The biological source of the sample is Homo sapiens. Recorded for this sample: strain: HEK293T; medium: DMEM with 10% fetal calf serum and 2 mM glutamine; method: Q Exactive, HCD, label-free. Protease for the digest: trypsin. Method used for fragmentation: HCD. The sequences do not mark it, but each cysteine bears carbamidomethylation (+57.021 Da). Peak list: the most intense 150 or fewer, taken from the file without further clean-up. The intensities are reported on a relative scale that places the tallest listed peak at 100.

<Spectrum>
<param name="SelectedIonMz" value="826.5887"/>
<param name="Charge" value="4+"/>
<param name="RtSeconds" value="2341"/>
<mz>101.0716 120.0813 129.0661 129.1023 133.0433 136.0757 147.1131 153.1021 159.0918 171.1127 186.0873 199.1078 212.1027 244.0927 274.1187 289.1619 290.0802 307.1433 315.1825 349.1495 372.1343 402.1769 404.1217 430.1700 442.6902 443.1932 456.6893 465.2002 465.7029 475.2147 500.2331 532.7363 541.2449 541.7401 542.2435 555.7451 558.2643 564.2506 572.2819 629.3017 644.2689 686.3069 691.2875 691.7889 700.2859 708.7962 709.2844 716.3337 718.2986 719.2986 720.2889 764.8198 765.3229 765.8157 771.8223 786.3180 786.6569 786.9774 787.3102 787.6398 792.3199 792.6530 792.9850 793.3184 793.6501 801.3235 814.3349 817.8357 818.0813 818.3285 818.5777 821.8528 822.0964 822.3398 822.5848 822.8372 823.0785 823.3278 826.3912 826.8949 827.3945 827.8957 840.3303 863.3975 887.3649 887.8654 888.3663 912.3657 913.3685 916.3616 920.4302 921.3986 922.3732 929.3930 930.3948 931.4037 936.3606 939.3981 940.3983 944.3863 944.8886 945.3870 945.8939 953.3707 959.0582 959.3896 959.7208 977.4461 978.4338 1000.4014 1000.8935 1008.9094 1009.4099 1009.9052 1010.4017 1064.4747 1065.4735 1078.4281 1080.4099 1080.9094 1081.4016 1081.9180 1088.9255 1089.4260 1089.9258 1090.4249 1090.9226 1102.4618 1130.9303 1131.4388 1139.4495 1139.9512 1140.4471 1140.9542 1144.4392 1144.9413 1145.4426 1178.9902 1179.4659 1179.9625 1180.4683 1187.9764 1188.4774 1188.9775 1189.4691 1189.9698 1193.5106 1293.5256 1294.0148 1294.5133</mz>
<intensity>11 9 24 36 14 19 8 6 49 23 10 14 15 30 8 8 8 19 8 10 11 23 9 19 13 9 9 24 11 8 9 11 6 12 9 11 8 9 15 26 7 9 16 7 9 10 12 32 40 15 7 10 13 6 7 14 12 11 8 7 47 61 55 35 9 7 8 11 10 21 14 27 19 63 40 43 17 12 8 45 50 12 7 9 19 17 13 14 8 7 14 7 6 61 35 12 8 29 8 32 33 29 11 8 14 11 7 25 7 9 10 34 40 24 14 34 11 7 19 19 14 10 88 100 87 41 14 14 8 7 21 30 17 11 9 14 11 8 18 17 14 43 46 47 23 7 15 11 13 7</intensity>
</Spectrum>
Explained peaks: a2 = 101.0716, F immonium = 120.0813, b2 = 129.0661, y1-H2O = 129.1023, C(cam) immonium = 133.0433, y1 = 147.1131, W immonium = 159.0918, int(PT-CO) = 171.1127, int(PT) = 199.1078, int(PN) = 212.1027, b3 = 244.0927, int(SW) = 274.1187, int(CE) = 290.0802, y2 = 307.1433, int(WK) = 315.1825, int(NFS) = 349.1495, int(CPN) = 372.1343, a4 = 402.1769, int(CEN) = 404.1217, b4 = 430.1700, b8-NH3++ = 456.6893, b8++ = 465.2002, b8++ isotope = 465.7029, int(WKC) = 475.2147, b5-NH3 = 541.2449, b5 = 558.2643, b10++ = 564.2506, b11++ = 644.2689, y10++ = 691.2875, y10++ isotope = 691.7889, b6-H2O = 700.2859, b6 = 718.2986, b6 isotope = 719.2986, y11++ = 764.8198, y11++ isotope = 765.3229, y23++++ = 765.8157, y18+++ = 792.3199, y18+++ isotope = 792.6530, y18+++ 2nd isotope = 792.9850, y18+++ 3rd isotope = 793.3184, y12++ = 821.8528, y13++ = 887.3649, y13++ isotope = 887.8654, y13++ 2nd isotope = 888.3663, b8-NH3 = 912.3657, b8-NH3 isotope = 913.3685, b8 = 929.3930, b8 isotope = 930.3948, b8 2nd isotope = 931.4037, y14++ = 944.3863, y14++ isotope = 944.8886, y14++ 2nd isotope = 945.3870, y14++ 3rd isotope = 945.8939, y15-NH3++ = 1000.4014, y15++ = 1008.9094, y15++ isotope = 1009.4099, y15++ 2nd isotope = 1009.9052, y15++ 3rd isotope = 1010.4017, y16-NH3++ = 1080.4099, y16-NH3++ isotope = 1080.9094, y16-NH3++ 2nd isotope = 1081.4016, y16++ = 1088.9255, y16++ isotope = 1089.4260, y16++ 2nd isotope = 1089.9258, y16++ 3rd isotope = 1090.4249, y17-NH3++ = 1130.9303, y17-NH3++ isotope = 1131.4388, y17++ = 1139.4495, y17++ isotope = 1139.9512, y17++ 2nd isotope = 1140.4471, y17++ 3rd isotope = 1140.9542, y18-NH3++ = 1179.4659, y18-NH3++ isotope = 1179.9625, y18-NH3++ 2nd isotope = 1180.4683, y18++ = 1187.9764, y18++ isotope = 1188.4774, y18++ 2nd isotope = 1188.9775, y18++ 3rd isotope = 1189.4691, y20++ = 1293.5256
Hits:
- AGDWKCPNPTCENMNFSWRNECNQCK [0.99]
Modified residues: only the fixed ones
Molecular formula: C135H199N43O45S5
Calculated mass: 3302.3209 Da
Precursor mass error: +1.5 ppm
Intensity explained: 64%
Bonds covered: 16 of 25
Source protein: RNA-binding protein FUS (FUS, P35637)
Protein positions: 423-448
Protein's organism: Homo sapiens
Order taken from the database: A1-G2, P7-N8, S17-Q24